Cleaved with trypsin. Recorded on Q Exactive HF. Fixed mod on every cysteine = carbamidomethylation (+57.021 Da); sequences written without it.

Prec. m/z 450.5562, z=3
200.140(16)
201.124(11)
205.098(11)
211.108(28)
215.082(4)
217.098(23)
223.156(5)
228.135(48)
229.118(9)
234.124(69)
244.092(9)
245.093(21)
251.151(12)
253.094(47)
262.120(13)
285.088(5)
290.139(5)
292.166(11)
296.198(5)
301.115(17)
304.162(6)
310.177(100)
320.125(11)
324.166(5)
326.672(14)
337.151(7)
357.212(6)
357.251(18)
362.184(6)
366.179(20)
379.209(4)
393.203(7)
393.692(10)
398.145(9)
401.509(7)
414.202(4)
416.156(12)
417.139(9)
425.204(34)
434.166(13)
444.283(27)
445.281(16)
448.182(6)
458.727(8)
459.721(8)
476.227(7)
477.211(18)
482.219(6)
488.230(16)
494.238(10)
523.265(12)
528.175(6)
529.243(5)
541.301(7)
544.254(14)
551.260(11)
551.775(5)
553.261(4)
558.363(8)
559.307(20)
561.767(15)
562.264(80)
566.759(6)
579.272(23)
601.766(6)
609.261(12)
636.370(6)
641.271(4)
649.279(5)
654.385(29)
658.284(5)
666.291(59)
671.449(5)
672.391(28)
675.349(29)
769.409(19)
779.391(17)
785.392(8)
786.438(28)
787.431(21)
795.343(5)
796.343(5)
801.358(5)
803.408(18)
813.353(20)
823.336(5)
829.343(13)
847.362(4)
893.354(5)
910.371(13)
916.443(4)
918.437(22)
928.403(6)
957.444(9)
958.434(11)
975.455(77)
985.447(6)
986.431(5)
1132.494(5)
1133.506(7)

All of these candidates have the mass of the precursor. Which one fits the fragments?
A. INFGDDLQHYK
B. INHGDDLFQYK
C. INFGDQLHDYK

The answer is INFGDQLHDYK, option C. Match counts for b and y ions: 8 for A, 4 for B and 11 for C.

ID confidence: 0.99
Explained peaks: 310.177 [y2], 425.204 [y3], 562.264 [y4], 675.349 [y5], 803.408 [y6], 918.437 [y7], 459.721 [y7^2+], 975.455 [y8], 488.230 [y8^2+], 561.767 [y9^2+], 228.135 [b2], 292.166 [y2-18], 544.254 [y4-18], 785.392 [y6-18], 393.203 [y6-18^2+], 393.692 [y6-17^2+], 957.444 [y8-18], 958.434 [y8-17], 211.108 [b2-17], 529.243 [b5-18], 658.284 [b6-17], 200.140 [a2], 301.115 [GDQ internal], 320.125 [FGD internal], 366.179 [LHD internal], 379.209 [QLH internal], 414.202 [GDQL internal], 416.156 [HDY internal], 434.166 [NFGD internal], 448.182 [FGDQ internal], 494.238 [DQLH internal]
Probably co-isolated: LNLDSPIK, charge 2, m/z 450.27; its peaks: 357.251 [y3], 444.283 [y4], 559.307 [y5], 672.391 [y6], 786.438 [y7]